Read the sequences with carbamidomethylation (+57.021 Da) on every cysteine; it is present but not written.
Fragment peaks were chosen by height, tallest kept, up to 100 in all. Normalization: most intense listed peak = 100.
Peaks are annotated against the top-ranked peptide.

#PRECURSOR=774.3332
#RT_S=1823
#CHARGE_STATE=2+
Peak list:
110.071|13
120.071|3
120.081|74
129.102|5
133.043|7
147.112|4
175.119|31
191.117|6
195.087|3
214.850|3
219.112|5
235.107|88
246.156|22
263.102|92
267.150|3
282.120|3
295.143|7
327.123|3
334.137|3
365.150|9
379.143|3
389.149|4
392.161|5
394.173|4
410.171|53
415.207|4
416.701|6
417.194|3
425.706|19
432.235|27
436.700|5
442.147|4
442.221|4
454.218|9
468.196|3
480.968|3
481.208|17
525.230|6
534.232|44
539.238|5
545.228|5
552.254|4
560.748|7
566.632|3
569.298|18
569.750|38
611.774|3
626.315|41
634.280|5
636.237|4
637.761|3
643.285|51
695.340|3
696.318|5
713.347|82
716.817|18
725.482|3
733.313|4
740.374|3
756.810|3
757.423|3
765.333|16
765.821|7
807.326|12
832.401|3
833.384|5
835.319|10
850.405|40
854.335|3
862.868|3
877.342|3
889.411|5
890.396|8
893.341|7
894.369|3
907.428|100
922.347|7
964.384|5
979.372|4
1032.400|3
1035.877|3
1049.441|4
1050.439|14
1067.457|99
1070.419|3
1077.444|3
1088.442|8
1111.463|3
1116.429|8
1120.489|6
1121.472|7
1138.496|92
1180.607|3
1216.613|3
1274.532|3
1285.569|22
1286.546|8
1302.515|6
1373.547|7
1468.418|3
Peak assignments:
175.119	y1
246.156	y2
432.235	y3
569.298	y4
626.315	y5
713.347	y6
850.405	y7
425.706	y7++
907.428	y8
454.218	y8++
1067.457	y9
534.232	y9++
1138.496	y10
569.750	y10++
1285.569	y11
643.285	y11++
716.817	y12++
263.102	b2
410.171	b3
481.208	b4
835.319	b7
922.347	b8
979.372	b9
1116.429	b10
1302.515	b11
1373.547	b12
415.207	y3-NH3
695.340	y6-H2O
696.318	y6-NH3
832.401	y7-H2O
833.384	y7-NH3
416.701	y7-H2O++
417.194	y7-NH3++
889.411	y8-H2O
890.396	y8-NH3
1049.441	y9-H2O
1050.439	y9-NH3
525.230	y9-H2O++
1120.489	y10-H2O
1121.472	y10-NH3
560.748	y10-H2O++
634.280	y11-H2O++
392.161	b3-H2O
235.107	a2
807.326	a7
1088.442	a10
765.333	parent-H2O++
765.821	parent-NH3++
191.117	int(FA-CO)
195.087	int(GH)
219.112	int(FA)
267.150	int(FF-CO)
282.120	int(GHS)
295.143	int(FF)
379.143	int(FAC)
442.147	int(CGHS)
468.196	int(SGHW)
110.071	Imm-H
120.081	Imm-F
133.043	Imm-C(cam)
Interpretation: DFFACGHSGHWAR
Chance of being right: 0.99
PTMs: only the fixed ones
Molecular formula: C69H90N22O18S
Monoisotopic mass: 1546.6524 Da
Precursor mass error: -0.4 ppm
Measured neutral mass: 1546.652 Da
Residues the ladder does not order: none

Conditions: Sample conditions: run type: standard. Fragmentation method: HCD. The peptides are synthetic standards.